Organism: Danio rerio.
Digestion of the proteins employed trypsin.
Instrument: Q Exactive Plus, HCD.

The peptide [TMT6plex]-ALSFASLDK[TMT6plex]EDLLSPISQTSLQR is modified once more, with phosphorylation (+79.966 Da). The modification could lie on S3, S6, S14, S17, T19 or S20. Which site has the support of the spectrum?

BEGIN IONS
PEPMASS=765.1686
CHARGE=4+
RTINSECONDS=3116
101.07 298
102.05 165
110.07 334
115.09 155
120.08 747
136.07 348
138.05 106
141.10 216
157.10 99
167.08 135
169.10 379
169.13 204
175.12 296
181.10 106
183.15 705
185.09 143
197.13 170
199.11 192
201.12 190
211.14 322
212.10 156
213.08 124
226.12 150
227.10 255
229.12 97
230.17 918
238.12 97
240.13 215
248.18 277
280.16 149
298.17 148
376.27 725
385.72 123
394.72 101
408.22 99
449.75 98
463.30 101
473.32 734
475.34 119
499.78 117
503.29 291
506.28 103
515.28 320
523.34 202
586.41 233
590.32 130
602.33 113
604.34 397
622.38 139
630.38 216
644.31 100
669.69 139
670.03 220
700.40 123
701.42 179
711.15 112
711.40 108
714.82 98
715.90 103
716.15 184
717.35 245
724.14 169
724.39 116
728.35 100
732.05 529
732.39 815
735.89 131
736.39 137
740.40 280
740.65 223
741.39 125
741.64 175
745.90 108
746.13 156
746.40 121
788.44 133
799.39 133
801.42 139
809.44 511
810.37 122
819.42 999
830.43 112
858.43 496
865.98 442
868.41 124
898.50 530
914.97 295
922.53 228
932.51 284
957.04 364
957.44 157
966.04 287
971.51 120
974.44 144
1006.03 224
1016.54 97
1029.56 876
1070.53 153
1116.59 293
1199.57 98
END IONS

With the modification at S3, the peptide reads [TMT6plex]-ALS[Phospho]FASLDK[TMT6plex]EDLLSPISQTSLQR. Putting the modification on S3 matches b4 at 728.35 and b5 at 799.39; putting it on S6 does not. Checked against b11^2+ at 858.43, b12^2+ at 914.97 and y10 at 1116.59: S3 fits, no fit for S14. S3, not S17, is consistent with y7 at 819.42, b11^2+ at 858.43 and y9 at 1029.56.

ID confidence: very likely, 90%
Matched peaks: y1 175.12, y4 503.29, y5 604.34, y6 732.39, y7 819.42, y8 932.51, y9 1029.56, y9^2+ 515.28, y10 1116.59, b4 728.35, b5 799.39, b9^2+ 736.39, b11^2+ 858.43, b12^2+ 914.97, b13^2+ 971.51, y7-18 801.42, y9-18^2+ 506.28, b4-98 630.38, b5-98 701.42, b6-98 788.44, b6-18 868.41, b8-98 1016.54, b11-98^2+ 809.44, b12-98^2+ 865.98, b13-98^2+ 922.53, b14-98^2+ 966.04, b14-18^2+ 1006.03, int. LSP-18 280.16, int. LSP 298.17, int. DK[TMT6plex]E 602.33, int. DK[TMT6plex]ED 717.35, imm Q 101.07, imm E 102.05, imm F 120.08, tag ion 230.17